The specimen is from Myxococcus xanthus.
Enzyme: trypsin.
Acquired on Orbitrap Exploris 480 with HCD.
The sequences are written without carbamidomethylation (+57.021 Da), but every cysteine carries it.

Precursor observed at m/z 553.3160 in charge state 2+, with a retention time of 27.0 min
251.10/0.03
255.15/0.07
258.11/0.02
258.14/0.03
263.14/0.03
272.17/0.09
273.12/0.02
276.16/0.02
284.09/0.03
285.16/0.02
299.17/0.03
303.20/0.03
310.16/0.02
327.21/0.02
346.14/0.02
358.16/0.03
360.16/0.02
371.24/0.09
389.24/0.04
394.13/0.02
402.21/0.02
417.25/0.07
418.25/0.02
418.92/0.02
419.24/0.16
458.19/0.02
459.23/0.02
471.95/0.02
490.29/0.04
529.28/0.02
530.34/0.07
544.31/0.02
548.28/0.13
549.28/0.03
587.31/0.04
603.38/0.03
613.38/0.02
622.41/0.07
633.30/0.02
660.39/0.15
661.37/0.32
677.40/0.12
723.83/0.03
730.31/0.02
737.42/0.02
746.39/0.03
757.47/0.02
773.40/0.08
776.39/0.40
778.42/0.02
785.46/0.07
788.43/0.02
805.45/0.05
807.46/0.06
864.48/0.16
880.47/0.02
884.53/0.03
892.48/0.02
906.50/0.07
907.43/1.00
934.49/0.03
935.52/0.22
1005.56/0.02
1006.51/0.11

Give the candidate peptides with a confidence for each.
GLAGFGLTIEK
ID confidence: almost certain
Other contenders: none

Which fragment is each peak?
258.14: y2-18 | 276.16: y2 | 299.17: b4 | 389.24: y3 | 490.29: y4 | 544.31: prec-18(2+) | 660.39: y6 | 807.46: y7 | 864.48: y8 | 935.52: y9
Likely co-fragmented peptide: VVMDLEFPR, charge 2, m/z 553.29; its peaks: 272.17: y2 | 419.24: y3 | 548.28: y4 | 661.37: y5 | 776.39: y6 | 907.43: y7 | 1006.51: y8